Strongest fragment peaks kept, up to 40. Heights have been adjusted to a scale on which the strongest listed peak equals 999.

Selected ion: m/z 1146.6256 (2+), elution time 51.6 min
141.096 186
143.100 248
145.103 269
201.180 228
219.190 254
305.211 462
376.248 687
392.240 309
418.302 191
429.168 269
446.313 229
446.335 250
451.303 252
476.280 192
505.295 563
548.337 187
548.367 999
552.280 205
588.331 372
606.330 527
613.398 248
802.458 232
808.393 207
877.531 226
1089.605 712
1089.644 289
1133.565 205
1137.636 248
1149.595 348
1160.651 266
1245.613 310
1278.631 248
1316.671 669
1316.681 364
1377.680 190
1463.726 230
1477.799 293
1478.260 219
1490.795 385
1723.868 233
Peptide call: (+304.21)-AETPVIVETQIETAMLSR
Chance of being right: 90%
PTMs: an iTRAQ 8-plex tag on the N-terminus
Molecular formula: C92[13C]7H170N25[15N]O33S
Precursor error: +0.7 ppm
Matched intensity: 33%
Cleavages seen: 7 of 17
Observed mass: 2291.237 Da
Residues whose order the peaks leave open: P4-V5, T9-R18
Fragment ions: 305.21 is cleaved tag, 376.25 is b1, 505.30 is b2, 588.33 is b3-H2O, 606.33 is b3, 802.46 is b5, 1137.64 is precursor-H2O^2, 1149.60 is y10, 1278.63 is y11, 1377.68 is y12, 1490.80 is y13

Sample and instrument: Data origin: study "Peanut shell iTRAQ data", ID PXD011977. organism=Arachis hypogaea. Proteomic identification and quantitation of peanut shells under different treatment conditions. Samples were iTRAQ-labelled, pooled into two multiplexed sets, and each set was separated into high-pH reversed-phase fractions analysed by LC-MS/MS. Sample details: run type: fraction series; material: shell; extract: high-pH reversed-phase peptide fraction; itraq channels: mixed treatment conditions. Protease for the digest: trypsin. Measurements were performed with TripleTOF 5600 as the instrument.